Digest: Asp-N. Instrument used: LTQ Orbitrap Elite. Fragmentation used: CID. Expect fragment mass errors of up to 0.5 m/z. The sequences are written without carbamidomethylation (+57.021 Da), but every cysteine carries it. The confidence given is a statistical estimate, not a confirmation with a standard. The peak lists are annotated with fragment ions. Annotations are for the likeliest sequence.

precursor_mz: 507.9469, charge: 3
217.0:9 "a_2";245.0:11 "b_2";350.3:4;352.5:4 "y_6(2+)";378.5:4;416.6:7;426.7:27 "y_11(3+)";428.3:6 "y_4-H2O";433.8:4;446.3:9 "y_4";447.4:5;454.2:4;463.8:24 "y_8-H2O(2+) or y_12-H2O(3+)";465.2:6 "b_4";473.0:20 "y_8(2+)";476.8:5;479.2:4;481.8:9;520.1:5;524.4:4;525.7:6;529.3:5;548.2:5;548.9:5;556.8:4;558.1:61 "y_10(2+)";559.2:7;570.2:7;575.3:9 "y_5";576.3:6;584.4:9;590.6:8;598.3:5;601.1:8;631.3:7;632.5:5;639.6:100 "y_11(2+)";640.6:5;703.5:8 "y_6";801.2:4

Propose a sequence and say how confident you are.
{"DEYGIIKKETIGR": "99%"}